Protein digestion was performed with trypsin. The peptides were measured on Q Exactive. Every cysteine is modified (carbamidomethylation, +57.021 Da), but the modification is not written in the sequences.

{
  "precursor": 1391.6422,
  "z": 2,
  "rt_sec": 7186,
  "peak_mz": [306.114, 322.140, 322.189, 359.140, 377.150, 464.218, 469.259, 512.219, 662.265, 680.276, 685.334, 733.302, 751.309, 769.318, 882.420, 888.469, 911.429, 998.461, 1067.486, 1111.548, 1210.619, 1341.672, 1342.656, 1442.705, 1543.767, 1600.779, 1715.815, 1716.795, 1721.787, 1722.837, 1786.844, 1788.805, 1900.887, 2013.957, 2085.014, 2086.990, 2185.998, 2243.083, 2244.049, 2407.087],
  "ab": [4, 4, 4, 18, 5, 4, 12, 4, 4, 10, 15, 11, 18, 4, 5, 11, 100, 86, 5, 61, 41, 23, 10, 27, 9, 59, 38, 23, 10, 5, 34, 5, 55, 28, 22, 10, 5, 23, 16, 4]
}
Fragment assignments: [(306.114, "b3"), (322.140, "int. SAY"), (322.189, "y2"), (359.140, "b4-H2O"), (377.150, "b4"), (469.259, "y3"), (680.276, "b7-H2O"), (685.334, "y5"), (751.309, "b8-H2O"), (769.318, "b8"), (882.420, "b9"), (911.429, "y7"), (998.461, "y8"), (1067.486, "b11"), (1111.548, "y9"), (1210.619, "y10"), (1341.672, "y11"), (1442.705, "y12"), (1543.767, "y13"), (1600.779, "y14"), (1715.815, "y15"), (1786.844, "y16"), (1900.887, "y17"), (2013.957, "y18"), (2085.014, "y19"), (2243.083, "y21")]
Candidate sequences:
1) SMSAYGTALNADGTTMVLSPESEFFR | almost certain, 99%
Mass error: +2.6 ppm | Matched intensity: 85% | Bonds covered: 19 of 25 | Neutral mass: 2781.270 Da